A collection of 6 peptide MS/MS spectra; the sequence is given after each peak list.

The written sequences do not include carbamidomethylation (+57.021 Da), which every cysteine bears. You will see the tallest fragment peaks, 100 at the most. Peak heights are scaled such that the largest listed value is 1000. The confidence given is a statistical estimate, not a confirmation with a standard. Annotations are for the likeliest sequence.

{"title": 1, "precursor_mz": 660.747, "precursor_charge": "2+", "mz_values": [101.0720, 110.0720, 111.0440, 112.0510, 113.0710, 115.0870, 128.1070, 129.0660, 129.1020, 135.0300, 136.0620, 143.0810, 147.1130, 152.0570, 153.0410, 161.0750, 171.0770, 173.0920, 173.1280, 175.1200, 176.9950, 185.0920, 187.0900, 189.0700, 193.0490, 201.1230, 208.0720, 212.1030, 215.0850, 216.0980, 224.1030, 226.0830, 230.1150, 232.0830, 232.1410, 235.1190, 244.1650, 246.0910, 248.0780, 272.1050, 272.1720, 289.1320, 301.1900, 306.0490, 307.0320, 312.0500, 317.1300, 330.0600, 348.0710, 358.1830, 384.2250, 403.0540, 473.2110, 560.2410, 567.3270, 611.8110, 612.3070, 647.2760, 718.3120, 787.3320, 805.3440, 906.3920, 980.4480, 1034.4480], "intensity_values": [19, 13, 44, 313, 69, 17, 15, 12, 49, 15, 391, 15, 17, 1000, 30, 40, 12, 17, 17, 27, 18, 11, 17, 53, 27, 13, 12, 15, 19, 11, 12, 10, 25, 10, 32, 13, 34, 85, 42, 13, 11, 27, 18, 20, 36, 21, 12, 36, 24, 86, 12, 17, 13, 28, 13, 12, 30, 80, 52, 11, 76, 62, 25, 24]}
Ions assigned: 175.1200 [y1], 232.1410 [y2], 189.0700 [b2], 246.0910 [b3], 317.1300 [b4], 358.1830 [y4-H3PO4], 473.2110 [y5-H3PO4], 560.2410 [y6-H3PO4], 647.2760 [y7-H3PO4], 718.3120 [y8-H3PO4], 805.3440 [y9-H3PO4], 906.3920 [y10-H3PO4], 1034.4480 [y12-H3PO4], 161.0750 [a2], 289.1320 [a4]
Candidates: {"GMGATSASSDGS(ph)GR": "90%", "GMGATSASS(ph)DGSGR": "5%"}
Neutral mass: 1319.479 Da

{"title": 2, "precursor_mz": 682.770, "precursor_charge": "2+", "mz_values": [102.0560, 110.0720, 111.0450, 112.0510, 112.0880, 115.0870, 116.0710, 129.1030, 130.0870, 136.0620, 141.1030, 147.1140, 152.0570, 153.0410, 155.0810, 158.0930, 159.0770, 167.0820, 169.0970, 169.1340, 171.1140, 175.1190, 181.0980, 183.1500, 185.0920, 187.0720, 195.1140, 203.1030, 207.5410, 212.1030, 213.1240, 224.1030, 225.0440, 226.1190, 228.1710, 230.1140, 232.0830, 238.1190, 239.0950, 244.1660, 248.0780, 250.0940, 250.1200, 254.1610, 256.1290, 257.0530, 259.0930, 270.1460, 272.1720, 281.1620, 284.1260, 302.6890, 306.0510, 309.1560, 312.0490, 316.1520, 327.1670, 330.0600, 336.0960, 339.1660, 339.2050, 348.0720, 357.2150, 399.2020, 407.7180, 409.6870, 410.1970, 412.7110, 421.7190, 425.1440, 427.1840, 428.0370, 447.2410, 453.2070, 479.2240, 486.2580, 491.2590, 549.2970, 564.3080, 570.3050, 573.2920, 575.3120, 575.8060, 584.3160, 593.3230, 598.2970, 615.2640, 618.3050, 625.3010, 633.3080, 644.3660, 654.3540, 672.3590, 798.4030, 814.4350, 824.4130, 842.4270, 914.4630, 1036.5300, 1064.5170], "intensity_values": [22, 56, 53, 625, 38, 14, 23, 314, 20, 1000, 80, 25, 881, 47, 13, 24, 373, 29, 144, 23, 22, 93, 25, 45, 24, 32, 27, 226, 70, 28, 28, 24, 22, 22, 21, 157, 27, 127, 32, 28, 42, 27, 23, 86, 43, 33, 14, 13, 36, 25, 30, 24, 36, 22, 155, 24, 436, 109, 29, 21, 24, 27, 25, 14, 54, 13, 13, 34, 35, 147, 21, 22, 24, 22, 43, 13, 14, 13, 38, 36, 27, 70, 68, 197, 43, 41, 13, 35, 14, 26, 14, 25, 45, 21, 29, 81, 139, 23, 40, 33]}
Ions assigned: 257.0530 [y2], 425.1440 [y4], 228.1710 [b2], 357.2150 [b3], 486.2580 [b4], 573.2920 [b5], 672.3590 [b6], 159.0770 [y2-H3PO4], 230.1140 [y3-H3PO4], 327.1670 [y4-H3PO4], 339.2050 [b3-H2O], 654.3540 [b6-H2O], 842.4270 [b8-H3PO4], 421.7190 [b8-H3PO4++], 644.3660 [a6], 102.0560 [E immonium]
Candidates: {"KVEESVS(ph)TPAS(ph)A": "85%", "KVEESVST(ph)PAS(ph)A": "15%"}
Neutral mass: 1363.525 Da

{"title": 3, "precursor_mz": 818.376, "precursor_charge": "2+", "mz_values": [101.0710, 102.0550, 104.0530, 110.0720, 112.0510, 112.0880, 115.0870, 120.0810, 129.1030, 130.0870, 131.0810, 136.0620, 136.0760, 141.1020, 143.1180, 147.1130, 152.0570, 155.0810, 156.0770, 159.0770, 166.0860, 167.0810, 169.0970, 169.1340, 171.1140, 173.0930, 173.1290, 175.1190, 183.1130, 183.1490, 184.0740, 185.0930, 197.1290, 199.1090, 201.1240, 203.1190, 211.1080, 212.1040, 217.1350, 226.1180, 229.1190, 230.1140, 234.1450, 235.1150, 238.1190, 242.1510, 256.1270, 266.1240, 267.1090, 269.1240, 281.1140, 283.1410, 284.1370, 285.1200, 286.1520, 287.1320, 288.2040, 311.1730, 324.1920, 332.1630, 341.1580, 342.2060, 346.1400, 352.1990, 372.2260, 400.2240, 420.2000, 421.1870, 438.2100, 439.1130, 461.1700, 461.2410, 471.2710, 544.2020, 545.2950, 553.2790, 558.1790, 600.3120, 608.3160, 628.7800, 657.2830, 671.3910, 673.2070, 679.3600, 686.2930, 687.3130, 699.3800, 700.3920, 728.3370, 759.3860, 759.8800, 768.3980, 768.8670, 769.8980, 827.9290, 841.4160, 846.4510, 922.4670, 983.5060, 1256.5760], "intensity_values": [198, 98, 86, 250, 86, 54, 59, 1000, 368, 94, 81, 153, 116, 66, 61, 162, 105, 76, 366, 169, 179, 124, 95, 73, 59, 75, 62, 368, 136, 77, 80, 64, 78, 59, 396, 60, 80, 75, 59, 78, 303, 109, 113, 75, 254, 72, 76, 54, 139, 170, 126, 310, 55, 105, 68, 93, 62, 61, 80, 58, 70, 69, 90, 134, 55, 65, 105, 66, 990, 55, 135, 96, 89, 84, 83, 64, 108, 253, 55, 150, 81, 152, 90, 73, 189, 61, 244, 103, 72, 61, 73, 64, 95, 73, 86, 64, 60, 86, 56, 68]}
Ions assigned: 156.0770 [y1], 284.1370 [y2], 341.1580 [y3], 438.2100 [y4], 608.3160 [y6], 679.3600 [y7], 173.0930 [b2], 266.1240 [y2-H2O], 267.1090 [y2-NH3], 420.2000 [y4-H2O], 421.1870 [y4-NH3], 155.0810 [b2-H2O], 256.1270 [b3-H3PO4], 242.1510 [int LAG], 283.1410 [int PGQ], 342.2060 [int DIL], 101.0710 [Q immonium], 110.0720 [H immonium], 120.0810 [F immonium]
Candidates: {"ATT(ph)FDDILAGIPGQH": "90%", "AT(ph)TFDDILAGIPGQH": "10%"}
Neutral mass: 1634.737 Da

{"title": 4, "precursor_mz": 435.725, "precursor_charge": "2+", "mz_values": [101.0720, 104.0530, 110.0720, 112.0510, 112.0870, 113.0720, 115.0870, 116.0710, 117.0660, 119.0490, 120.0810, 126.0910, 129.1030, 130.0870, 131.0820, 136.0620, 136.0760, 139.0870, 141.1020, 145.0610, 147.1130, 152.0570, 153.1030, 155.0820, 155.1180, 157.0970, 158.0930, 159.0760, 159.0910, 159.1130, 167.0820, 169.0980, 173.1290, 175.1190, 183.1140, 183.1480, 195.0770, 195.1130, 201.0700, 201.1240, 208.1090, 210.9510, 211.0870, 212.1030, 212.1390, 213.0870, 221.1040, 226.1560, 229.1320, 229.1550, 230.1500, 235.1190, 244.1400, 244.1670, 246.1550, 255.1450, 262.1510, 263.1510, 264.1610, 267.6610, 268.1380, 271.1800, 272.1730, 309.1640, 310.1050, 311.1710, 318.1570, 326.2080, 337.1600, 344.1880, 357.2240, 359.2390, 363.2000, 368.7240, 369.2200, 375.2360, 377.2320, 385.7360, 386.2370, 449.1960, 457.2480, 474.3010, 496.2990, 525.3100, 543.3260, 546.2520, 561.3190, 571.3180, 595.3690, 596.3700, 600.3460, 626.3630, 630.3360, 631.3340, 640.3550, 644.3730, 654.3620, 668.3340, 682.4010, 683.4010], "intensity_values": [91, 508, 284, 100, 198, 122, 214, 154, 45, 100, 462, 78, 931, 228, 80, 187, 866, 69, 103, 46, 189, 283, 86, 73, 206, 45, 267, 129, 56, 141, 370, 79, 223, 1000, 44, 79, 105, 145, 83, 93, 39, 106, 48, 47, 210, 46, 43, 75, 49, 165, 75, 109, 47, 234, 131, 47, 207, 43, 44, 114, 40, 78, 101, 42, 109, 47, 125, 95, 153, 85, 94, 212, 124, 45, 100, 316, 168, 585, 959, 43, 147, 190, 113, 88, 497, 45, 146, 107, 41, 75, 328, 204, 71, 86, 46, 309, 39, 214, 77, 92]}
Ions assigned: 175.1190 [y1], 375.2360 [y3], 474.3010 [y4], 230.1500 [b2], 158.0930 [y1-NH3], 271.1800 [y2-NH3], 357.2240 [y3-H2O], 543.3260 [y5-H3PO4], 644.3730 [y6-H3PO4], 212.1390 [b2-H2O], 112.0870 [R-NH3 immonium]
Candidates: {"KTS(ph)VSIR": "98%"}
Neutral mass: 869.435 Da

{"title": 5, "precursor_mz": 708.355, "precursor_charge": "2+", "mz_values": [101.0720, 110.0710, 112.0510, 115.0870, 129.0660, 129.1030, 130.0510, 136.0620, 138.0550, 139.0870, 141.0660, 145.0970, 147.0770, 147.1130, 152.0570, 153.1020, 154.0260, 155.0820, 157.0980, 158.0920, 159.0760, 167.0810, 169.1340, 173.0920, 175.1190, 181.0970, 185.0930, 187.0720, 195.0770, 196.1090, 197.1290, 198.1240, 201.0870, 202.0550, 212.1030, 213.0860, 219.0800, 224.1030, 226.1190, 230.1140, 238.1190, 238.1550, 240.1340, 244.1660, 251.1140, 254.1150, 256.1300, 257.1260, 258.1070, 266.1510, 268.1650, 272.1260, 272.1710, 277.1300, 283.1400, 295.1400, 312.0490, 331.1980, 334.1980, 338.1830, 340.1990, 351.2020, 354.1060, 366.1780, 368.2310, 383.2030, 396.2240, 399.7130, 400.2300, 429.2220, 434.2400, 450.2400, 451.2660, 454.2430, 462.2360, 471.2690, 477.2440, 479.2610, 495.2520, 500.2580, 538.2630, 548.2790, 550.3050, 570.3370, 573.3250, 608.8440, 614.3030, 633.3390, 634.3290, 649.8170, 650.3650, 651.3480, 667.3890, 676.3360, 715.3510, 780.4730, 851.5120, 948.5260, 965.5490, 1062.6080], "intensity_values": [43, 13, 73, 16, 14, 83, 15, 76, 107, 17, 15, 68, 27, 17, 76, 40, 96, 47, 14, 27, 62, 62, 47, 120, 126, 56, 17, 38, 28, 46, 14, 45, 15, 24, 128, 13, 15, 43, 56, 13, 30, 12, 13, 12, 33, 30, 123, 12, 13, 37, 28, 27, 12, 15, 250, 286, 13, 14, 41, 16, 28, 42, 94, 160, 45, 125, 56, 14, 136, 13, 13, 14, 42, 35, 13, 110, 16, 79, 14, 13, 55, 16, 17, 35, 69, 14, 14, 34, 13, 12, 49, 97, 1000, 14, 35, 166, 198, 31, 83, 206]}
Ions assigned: 175.1190 [y1], 400.2300 [y3], 471.2690 [y4], 570.3370 [y5], 667.3890 [y6], 334.1980 [y6++], 780.4730 [y7], 851.5120 [y8], 965.5490 [y9], 1062.6080 [y10], 173.0920 [b2], 354.1060 [b3], 158.0920 [y1-NH3], 383.2030 [y3-NH3], 454.2430 [y4-NH3], 650.3650 [y6-NH3], 948.5260 [y9-NH3], 573.3250 [y11-H3PO4++], 608.8440 [y12-H3PO4++], 155.0820 [b2-H2O], 256.1300 [b3-H3PO4], 538.2630 [b6-H3PO4], 651.3480 [b7-H3PO4], 145.0970 [a2], 169.1340 [int PV-CO], 197.1290 [int PV], 198.1240 [int PQ-CO], 212.1030 [int PN], 226.1190 [int PQ], 268.1650 [int PVA], 283.1400 [int PNA], 396.2240 [int PNAL], 101.0720 [Q immonium]
Candidates: {"TAT(ph)PNALPVAPQR": "99%"}
Neutral mass: 1414.695 Da

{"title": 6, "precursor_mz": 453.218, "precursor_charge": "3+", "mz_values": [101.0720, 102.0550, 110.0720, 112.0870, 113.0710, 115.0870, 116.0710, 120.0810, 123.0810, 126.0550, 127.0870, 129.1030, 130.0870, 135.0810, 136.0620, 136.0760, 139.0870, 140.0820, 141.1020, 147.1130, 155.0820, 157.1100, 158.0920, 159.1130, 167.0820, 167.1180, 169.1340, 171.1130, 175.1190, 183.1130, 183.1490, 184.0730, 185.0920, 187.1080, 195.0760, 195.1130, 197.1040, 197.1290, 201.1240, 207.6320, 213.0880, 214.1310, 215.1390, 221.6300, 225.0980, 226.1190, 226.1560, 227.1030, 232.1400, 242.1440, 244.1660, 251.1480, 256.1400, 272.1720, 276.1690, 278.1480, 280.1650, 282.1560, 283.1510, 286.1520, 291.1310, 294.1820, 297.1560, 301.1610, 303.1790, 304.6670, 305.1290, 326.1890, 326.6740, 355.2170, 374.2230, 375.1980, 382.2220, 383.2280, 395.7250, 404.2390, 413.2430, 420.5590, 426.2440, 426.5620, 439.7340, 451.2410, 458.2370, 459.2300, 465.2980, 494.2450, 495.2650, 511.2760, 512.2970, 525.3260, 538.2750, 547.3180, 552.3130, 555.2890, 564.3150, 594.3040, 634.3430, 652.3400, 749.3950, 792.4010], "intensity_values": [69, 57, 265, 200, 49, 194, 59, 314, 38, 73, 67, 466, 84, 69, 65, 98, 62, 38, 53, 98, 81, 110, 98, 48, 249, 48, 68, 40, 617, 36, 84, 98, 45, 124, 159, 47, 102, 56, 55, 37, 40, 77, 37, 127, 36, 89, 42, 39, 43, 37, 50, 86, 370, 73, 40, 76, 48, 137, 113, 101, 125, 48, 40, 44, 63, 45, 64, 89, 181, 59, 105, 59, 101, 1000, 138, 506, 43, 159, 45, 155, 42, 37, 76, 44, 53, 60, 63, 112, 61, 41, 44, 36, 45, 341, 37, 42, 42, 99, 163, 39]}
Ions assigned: 175.1190 [y1], 458.2370 [y4], 555.2890 [y5], 278.1480 [y5++], 652.3400 [y6], 326.6740 [y6++], 749.3950 [y7], 375.1980 [y7++], 286.1520 [b2], 221.6300 [b3++], 305.1290 [b4++], 157.1100 [y1-H2O], 158.0920 [y1-NH3], 511.2760 [b4-H3PO4], 256.1400 [b4-H3PO4++], 304.6670 [b5-H3PO4++], 420.5590 [prec-H3PO4+++], 102.0550 [E immonium], 112.0870 [R-NH3 immonium]
Candidates: {"RERS(ph)PPPGPER": "99%"}
Neutral mass: 1356.632 Da

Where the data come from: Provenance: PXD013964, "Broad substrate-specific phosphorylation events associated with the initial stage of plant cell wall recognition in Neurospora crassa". This one is from Neurospora crassa. The proteins had been digested by trypsin. Instrument | Q Exactive.